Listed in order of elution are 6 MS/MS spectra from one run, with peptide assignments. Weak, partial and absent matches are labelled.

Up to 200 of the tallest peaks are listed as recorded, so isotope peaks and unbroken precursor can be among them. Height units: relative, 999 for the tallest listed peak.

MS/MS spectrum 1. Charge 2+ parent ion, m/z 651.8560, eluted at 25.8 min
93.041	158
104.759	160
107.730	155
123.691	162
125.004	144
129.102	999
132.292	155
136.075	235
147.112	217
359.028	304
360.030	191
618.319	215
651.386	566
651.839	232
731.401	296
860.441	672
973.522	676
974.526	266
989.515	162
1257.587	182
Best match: NSKIEISELNR
Estimated confidence: highly likely, 90%
Mods: none
Elemental formula: C54H95N17O20
Residues whose order the peaks leave open: N1-K3, S7-R11
Assignments:
  618.319 y5
  731.401 y6
  860.441 y7
  973.522 y8
  974.526 y8 iso1

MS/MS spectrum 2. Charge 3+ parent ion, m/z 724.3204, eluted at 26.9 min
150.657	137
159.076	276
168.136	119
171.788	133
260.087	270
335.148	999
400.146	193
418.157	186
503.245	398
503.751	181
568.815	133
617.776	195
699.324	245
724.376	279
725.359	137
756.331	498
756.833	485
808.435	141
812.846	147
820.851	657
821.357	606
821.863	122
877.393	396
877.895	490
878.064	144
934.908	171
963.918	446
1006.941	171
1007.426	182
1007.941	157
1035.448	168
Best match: no peptide assigned

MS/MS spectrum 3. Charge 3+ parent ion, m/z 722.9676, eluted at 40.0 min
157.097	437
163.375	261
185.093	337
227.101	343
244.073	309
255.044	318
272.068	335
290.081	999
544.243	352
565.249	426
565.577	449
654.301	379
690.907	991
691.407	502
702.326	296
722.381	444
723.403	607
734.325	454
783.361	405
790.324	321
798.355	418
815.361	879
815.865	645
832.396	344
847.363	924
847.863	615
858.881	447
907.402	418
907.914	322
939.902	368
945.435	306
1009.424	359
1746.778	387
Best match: EC[Carbamidomethyl]PSPEC[Carbamidomethyl]GAGIFM[Oxidation]AAM[Oxidation]HNR
Estimated confidence: highly likely, 90%
Mods: carbamidomethylation on C2, carbamidomethylation on C7, oxidation on M13 and oxidation on M16
Elemental formula: C87H135N27O30S4
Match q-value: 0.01
Residues whose order the peaks leave open: E1-C2, P3-S4, P5-E6, G8-I11, F12-R19
Assignments:
  1009.424 y8
  654.301 y12²⁺
  734.325 y13²⁺
  847.363 y15²⁺
  290.081 b2
  945.435 y8-CH4SO
  790.324 y14-NH3²⁺
  815.361 y15-CH4SO²⁺
  272.068 b2-H2O
  815.865 y15-CH4SO²⁺ iso1
  847.863 y15²⁺ iso1

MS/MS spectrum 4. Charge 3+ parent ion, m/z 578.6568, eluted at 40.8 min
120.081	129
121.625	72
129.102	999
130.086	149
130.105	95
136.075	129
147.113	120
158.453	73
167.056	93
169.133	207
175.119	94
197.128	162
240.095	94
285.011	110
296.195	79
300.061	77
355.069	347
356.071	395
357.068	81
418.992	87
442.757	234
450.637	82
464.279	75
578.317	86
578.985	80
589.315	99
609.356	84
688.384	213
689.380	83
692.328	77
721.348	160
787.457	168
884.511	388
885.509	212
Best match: none found

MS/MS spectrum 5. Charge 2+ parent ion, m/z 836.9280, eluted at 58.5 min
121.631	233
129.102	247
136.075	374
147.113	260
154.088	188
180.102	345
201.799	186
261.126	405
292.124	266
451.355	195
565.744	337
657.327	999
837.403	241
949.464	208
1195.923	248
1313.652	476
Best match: LM[Oxidation]VPPGLLASGTDEEK
Estimated confidence: highly likely, 85%
Mods: oxidation on M2
Elemental formula: C72H121N17O26S
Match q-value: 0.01
Residues whose order the peaks leave open: L1-M2, P4-E15
Assignments:
  147.113 y1
  1313.652 y13
  657.327 y13²⁺
  261.126 b2
  129.102 y1-H2O

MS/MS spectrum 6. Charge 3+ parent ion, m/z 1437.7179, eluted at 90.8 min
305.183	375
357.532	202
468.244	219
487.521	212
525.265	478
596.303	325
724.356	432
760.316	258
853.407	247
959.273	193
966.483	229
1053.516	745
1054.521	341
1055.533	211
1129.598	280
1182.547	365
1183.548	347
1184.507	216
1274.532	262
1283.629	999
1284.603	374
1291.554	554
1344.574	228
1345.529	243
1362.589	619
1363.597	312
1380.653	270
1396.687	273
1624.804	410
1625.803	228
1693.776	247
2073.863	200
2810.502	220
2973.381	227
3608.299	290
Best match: no peptide assigned

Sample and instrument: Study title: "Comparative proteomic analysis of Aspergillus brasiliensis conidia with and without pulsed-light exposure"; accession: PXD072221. Sample organism: Aspergillus brasiliensis CBS 101740. Recorded for this sample: strain: CBS 101740; material: conidia; treatment: pulsed light; dose: 1.24 J/cm2. The protease used was trypsin. Data acquired on Q Exactive HF.